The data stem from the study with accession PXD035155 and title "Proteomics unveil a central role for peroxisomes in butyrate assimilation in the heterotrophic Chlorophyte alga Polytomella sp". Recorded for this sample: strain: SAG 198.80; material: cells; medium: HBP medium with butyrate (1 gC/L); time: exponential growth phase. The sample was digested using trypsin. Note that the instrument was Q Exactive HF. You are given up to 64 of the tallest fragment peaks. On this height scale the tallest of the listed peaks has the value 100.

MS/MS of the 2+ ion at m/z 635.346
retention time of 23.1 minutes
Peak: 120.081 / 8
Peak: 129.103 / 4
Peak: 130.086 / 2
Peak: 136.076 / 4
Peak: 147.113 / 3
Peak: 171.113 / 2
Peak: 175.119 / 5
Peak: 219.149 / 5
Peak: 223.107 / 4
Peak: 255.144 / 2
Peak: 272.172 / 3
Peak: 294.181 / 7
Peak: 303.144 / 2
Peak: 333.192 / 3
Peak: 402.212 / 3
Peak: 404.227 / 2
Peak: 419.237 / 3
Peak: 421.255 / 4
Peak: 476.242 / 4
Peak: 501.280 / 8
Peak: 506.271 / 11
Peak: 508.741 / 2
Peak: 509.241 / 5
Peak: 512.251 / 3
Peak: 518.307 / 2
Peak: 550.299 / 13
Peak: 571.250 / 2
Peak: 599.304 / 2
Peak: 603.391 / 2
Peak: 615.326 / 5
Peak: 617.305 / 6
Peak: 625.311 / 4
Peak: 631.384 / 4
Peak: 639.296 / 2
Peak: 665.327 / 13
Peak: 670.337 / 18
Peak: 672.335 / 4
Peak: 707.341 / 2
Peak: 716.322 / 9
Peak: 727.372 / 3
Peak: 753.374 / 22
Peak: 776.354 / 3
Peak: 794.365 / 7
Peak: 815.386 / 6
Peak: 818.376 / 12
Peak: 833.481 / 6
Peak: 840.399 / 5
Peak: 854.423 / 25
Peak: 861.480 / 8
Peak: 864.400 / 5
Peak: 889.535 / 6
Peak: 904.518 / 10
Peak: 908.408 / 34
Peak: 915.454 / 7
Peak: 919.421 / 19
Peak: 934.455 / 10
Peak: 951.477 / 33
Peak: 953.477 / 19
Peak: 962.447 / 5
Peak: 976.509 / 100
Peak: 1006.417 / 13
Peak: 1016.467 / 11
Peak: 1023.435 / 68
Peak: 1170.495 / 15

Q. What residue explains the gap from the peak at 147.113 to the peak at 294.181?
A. The distance between the peaks is 147.068, which fits the residue mass of phenylalanine (F), 147.068.

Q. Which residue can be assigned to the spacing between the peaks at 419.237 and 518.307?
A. The gap amounts to 99.070; the matching residue is valine (V) at residue mass 99.068.

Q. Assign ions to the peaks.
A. {"F immonium": 120.081, "y(1)-H2O": 129.103, "y(1)-NH3": 130.086, "Y immonium": 136.076, "y(1)": 147.113, "y(2)": 294.181, "b(2)-NH3": 303.144, "b(3)-NH3": 402.212, "b(3)": 419.237, "b(4)-NH3": 501.280, "b(4)": 518.307, "a(5)": 603.391, "b(5)": 631.384, "y(5)": 639.296, "a(7)": 833.481, "b(7)": 861.480, "b(8)": 976.509}

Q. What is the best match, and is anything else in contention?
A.
  YRVVLTEDFK (0.99)

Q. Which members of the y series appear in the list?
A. y1, y2 and y5.

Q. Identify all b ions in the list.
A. b3, b4, b5, b7 and b8.

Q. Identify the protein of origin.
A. Enoyl reductase (ER) domain-containing protein (PPAR00522_LOCUS15430, A0A7S0VAU5, Polytomella parva), residues 414 to 423.